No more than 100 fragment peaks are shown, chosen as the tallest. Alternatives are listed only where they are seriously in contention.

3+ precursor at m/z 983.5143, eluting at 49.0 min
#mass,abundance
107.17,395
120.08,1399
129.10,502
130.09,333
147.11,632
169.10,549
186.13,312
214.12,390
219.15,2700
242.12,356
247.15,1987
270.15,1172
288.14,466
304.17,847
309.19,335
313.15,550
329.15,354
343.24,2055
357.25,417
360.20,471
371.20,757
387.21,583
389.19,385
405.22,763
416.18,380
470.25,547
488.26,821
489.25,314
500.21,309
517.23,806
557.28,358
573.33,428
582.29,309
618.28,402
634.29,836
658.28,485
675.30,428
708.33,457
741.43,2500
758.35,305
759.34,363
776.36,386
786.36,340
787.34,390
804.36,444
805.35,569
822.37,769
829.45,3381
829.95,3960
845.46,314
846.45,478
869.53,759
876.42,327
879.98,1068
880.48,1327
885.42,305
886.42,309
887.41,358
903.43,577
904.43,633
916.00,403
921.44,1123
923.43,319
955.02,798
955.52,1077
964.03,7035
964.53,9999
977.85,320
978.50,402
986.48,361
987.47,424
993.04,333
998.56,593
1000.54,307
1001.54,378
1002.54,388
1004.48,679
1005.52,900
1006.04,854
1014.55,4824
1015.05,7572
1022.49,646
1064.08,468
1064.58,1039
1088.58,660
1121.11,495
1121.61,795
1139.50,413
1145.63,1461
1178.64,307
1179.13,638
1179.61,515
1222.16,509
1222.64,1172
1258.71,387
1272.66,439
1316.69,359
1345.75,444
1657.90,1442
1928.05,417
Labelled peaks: 964.53 y18^2 13C | 1015.05 y19^2 13C | 964.03 y18^2 | 1014.55 y19^2 | 829.95 y15^2 13C | 829.45 y15^2 | 219.15 a2 | 741.43 y7 | 343.24 y3 | 247.15 b2 | 1145.63 y10 | 1657.90 y15 | 120.08 imm F | 880.48 y16^2 13C | 270.15 internal-TPA | 921.44 b9 | 955.52 y18-NH3^2 | 879.98 y16^2 | 1064.58 y20^2 13C | 1006.04 y19-NH3^2 | 304.17 b3 | 488.26 b5-H2O | 955.02 y18-H2O^2 | 1121.61 y21^2 13C | 822.37 b8 | 405.22 b4 | 371.20 internal-TPAT | 1004.48 b10-H2O | 1022.49 b10 | 147.11 y1 | 998.56 y9 | 387.21 b4-H2O | 903.43 b9-H2O | 805.35 b8-NH3 | 313.15 internal-TPN | 169.10 internal-PA | 129.10 y1-H2O | 1121.11 y21^2 | 1064.08 y20^2 | 708.33 b7 | 1345.75 y12 | 804.36 b8-H2O | 1272.66 y24^2 | 573.33 y5 | 214.12 internal-NV | 1258.71 y11 | 416.18 internal-SN[+0.9840]NV | 329.15 internal-N[+0.9840]NV | 130.09 y1-NH3 | 977.85 precursor-NH3^3 | 186.13 internal-NV-CO
Matches:
#1 VFGTTSN[+0.9840]NVTPATPNTSIFEKPATEPVK, fairly confident
Modified residues: deamidation on N7; Elemental formula: C131H206N32O45; Precursor mass error: +13.4 ppm; Cleavages seen: 17 of 27; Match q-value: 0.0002; Measured neutral mass: 2947.521 Da; Residues the ladder does not order: V1-F2, T5-N7, P11-A12, P14-T16, E20-K21, P22-A23, T24-E25, P26-V27

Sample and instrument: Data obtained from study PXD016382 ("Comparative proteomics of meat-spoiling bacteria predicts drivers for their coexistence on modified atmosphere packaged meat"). Experimental condition: material: bacterial cells; medium: meat simulation medium; time: exponential growth phase. Protein digestion was performed with trypsin. Data were collected with HCD fragmentation on Q Exactive HF-X.